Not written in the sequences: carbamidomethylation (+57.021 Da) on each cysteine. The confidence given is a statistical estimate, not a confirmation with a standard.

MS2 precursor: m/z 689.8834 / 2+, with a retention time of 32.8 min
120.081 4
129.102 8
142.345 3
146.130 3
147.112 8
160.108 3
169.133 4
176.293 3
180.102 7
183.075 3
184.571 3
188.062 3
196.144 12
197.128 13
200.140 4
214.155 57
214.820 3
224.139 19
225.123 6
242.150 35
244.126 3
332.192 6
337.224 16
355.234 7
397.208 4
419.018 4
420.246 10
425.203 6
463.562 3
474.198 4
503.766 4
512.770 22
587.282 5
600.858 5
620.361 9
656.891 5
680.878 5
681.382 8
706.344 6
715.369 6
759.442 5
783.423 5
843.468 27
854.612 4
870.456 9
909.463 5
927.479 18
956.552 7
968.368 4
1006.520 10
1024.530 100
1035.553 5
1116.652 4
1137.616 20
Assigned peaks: 147.112 (y(1) +K), 420.246 (y(4) +TAT), 620.361 (y(6) +SI), 783.423 (y(7) +Y), 870.456 (y(8) +S), 927.479 (y(9) +G), 1024.530 (y(10) +P), 512.770 (y(10)^2+), 1137.616 (y(11) +L), 242.150 (b(2) +QI), 355.234 (b(3) +L), 129.102 (y(1)-H2O), 909.463 (y(9)-H2O), 1006.520 (y(10)-H2O), 503.766 (y(10)-H2O^2+), 224.139 (b(2)-H2O), 225.123 (b(2)-NH3), 337.224 (b(3)-H2O), 214.155 (a(2)), 680.878 (parent-H2O^2+), 681.382 (parent-H2O^2+ 13C)
ID: QILPGSYSITATK [99%]
Mods: none
Molecular formula: C62H103N15O20
Theoretical neutral mass: 1377.7504 Da
Precursor mass error: +1.4 ppm
Bond coverage: 8 of 12
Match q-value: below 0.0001
Protein's organism: Flavobacterium johnsoniae
Stretches of unproven order: Q1-I2, S8-I9, T10-T12

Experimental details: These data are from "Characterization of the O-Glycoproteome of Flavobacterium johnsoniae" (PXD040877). The sample was obtained from Flavobacterium johnsoniae UW101. Sample conditions: strain: UW101; extract: SDS-PAGE gel bands, trypsin digest. Cleavage enzyme: trypsin. Spectrometer: Orbitrap Fusion Lumos.